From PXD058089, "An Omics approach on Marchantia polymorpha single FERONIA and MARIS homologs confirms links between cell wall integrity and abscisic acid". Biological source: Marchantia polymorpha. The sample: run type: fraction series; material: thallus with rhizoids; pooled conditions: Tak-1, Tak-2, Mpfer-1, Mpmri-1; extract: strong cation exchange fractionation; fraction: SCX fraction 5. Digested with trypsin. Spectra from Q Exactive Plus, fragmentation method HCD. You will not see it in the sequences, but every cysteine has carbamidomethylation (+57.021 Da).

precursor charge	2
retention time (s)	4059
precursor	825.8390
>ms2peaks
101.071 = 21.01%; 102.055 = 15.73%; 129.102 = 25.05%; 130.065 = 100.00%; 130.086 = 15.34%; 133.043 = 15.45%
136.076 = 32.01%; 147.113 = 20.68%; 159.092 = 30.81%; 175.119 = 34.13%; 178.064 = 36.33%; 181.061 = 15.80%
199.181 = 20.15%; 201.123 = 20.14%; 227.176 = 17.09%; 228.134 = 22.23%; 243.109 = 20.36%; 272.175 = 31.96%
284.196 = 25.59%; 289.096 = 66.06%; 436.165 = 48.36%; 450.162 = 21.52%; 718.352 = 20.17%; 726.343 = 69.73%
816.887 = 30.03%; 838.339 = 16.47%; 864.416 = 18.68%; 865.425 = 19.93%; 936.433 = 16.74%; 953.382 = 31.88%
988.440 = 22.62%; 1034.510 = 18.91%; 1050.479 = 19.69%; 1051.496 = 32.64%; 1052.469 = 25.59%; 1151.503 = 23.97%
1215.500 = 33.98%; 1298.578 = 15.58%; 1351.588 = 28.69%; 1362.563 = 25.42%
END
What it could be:
1) CQFYVDM(ox)LNECR | confident, 99%
Mods: oxidation on M7
Formula: C68H103N19O23S3
Error: -0.1 ppm
Cleavages seen: 6 of 11
Peaks accounted for:
b2	289.096
b3	436.165
y1	175.119
y9	1215.500
Y immonium	136.076
y7	953.382
y8	1052.469
y10	1362.563
Q immonium	101.071
y6	838.339
E immonium	102.055
y10-CH4SO	1298.578
a1	133.043